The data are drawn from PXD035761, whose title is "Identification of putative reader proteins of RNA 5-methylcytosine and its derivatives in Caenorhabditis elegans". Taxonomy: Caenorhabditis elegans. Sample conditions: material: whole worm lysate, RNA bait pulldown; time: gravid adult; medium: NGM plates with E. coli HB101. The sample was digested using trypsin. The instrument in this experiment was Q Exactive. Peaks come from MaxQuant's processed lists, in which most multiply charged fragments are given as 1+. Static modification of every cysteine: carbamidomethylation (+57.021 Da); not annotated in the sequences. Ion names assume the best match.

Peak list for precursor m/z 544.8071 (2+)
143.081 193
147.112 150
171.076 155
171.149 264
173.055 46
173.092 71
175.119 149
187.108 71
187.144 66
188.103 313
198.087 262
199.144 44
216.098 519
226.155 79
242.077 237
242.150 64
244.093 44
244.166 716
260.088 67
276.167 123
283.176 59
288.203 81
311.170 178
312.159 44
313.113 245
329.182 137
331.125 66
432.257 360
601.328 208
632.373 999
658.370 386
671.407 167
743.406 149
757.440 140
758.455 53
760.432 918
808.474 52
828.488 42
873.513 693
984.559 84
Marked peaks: y1 +R (175.119) | y2 +T (276.167) | y4 +GV (432.257) | y6 +SL (632.373) | y7 +Q (760.432) | y8 +L (873.513) | b2 +NT (216.098) | b3 +L (329.182) | y7-17 (743.406) | b2-18 (198.087) | b3-18 (311.170) | b3-17 (312.159) | a2 (188.103) | internal LQ (242.150)
Best match: NTLQSLGVTR
Confidence: firm, 99%
Modified residues: none | Calculated mass: 1087.5986 Da | Precursor error: +1.0 ppm | Intensity explained: 56% | Backbone bonds with an ion: 6 of 9 | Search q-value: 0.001 | Protein: Transcriptional repressor NF-X1 homolog (nfx-1, Q18034) | Protein's organism: Caenorhabditis elegans | Order not fixed by the main ion series: N1-T2, S5-L6, G7-V8